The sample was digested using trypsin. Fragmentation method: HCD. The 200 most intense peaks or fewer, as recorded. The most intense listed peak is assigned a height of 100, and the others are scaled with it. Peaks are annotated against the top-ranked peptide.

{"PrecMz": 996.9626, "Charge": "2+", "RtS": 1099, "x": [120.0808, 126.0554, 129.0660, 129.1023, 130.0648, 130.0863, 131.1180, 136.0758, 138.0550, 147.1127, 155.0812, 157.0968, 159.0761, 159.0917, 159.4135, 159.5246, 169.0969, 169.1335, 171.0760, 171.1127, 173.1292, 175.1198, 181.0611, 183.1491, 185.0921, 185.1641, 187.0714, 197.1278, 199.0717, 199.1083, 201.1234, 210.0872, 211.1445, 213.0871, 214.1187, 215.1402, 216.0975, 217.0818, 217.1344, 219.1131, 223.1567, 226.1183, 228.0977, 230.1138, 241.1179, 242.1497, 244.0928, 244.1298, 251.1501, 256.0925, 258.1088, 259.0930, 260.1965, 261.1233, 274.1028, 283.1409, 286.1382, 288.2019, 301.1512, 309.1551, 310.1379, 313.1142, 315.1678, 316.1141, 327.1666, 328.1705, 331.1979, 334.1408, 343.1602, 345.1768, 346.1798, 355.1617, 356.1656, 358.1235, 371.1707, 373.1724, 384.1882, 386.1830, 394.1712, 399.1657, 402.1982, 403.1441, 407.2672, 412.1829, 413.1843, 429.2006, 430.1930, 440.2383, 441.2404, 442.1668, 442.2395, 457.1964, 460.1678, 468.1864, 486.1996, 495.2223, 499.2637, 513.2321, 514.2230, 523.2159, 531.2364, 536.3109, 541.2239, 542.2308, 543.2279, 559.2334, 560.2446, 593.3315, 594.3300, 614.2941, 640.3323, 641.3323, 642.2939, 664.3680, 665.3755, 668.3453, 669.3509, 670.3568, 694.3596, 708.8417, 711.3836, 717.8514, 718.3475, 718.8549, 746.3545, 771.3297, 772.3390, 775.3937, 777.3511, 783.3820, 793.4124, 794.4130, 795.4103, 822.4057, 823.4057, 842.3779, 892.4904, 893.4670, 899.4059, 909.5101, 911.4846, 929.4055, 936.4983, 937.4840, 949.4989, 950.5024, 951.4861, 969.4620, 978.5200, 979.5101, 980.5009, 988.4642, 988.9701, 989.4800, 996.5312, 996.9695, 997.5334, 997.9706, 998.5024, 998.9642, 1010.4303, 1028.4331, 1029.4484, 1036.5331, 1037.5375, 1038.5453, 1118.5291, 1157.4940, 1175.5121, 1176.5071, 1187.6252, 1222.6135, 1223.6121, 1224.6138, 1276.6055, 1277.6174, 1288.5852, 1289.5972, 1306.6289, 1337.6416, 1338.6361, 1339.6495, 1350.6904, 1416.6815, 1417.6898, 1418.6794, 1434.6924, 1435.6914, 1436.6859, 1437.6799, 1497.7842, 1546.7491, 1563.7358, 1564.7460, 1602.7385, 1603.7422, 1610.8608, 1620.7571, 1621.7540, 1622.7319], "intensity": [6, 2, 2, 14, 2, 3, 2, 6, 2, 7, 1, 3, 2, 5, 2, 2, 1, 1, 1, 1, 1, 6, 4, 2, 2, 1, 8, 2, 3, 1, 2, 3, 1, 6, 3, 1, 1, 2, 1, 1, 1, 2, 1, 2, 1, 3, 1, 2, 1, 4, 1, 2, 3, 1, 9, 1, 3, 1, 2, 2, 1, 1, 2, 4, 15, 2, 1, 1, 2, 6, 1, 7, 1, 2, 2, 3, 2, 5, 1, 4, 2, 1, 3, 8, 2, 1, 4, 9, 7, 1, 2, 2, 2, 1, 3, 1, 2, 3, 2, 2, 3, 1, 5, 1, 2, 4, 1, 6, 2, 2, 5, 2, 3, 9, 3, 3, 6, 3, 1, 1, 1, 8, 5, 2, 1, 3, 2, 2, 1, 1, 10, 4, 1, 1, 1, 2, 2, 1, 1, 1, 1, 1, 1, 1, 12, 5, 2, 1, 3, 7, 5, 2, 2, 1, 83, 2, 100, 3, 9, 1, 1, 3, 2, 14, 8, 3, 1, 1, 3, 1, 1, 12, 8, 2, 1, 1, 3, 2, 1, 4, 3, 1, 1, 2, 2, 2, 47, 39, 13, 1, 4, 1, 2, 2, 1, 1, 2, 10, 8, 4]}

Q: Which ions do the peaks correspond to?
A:
- 147.1127: y1 +K
- 260.1965: y2 +L
- 407.2672: y3 +F
- 536.3109: y4 +E
- 593.3315: y5 +G
- 664.3680: y6 +A
- 793.4124: y7 +E
- 892.4904: y8 +V
- 949.4989: y9 +G
- 1036.5331: y10 +S
- 1222.6135: y11 +W
- 1337.6416: y12 +D
- 1434.6924: y13 +P
- 717.8514: y13++
- 1563.7358: y14 +E
- 1620.7571: y15 +G
- 217.0818: b2 +ES
- 274.1028: b3 +G
- 373.1724: b4 +V
- 430.1930: b5 +G
- 559.2334: b6 +E
- 129.1023: y1-H2O
- 130.0863: y1-NH3
- 775.3937: y7-H2O
- 1416.6815: y13-H2O
- 708.8417: y13-H2O++
- 1602.7385: y15-H2O
- 199.0717: b2-H2O
- 256.0925: b3-H2O
- 355.1617: b4-H2O
- 412.1829: b5-H2O
- 541.2239: b6-H2O
- 345.1768: a4
- 402.1982: a5
- 988.4642: prec-NH3++
- 996.9695: prec++
- 129.0660: internal AG
- 157.0968: internal GV
- 159.0761: internal GE-CO
- 185.0921: internal PD-CO
- 187.0714: internal GE
- 213.0871: internal PD
- 214.1187: internal GVG
- 226.1183: internal SGV-H2O
- 244.1298: internal SGV
- 258.1088: internal EAG
- 286.1382: internal VGE
- 301.1512: internal SGVG
- 334.1408: internal GEF
- 343.1602: internal GVGE
- 399.1657: internal PDW
- 486.1996: internal PDWS
- 642.2939: internal PDWSGV
- 120.0808: imm. F
- 159.0917: imm. W
- 346.1798: a4 isotope
- 356.1656: b4-H2O isotope
- 413.1843: b5-H2O isotope
- 542.2308: b6-H2O isotope
- 594.3300: y5 isotope
- 665.3755: y6 isotope
- 718.3475: y13++ isotope
- 718.8549: y13++ 2nd isotope
- 794.4130: y7 isotope
- 795.4103: y7 2nd isotope
- 950.5024: y9 isotope
- 988.9701: prec-NH3++ isotope
- 989.4800: prec-NH3++ 2nd isotope
- 1037.5375: y10 isotope
- 1038.5453: y10 2nd isotope
- 1223.6121: y11 isotope
- 1224.6138: y11 2nd isotope
- 1338.6361: y12 isotope
- 1339.6495: y12 2nd isotope
- 1417.6898: y13-H2O isotope
- 1435.6914: y13 isotope
- 1436.6859: y13 2nd isotope
- 1437.6799: y13 3rd isotope
- 1564.7460: y14 isotope
- 1603.7422: y15-H2O isotope
- 1621.7540: y15 isotope

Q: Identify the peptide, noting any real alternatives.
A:
  ESGVGEPDWSGVEAGEFLK	0.99

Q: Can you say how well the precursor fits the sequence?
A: We calculate m/z 996.9629, so the error is -0.3 ppm.

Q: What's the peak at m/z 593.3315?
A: Peak m/z 593.3315 -> y5: the last 5 residues (GEFLK), charge 1+.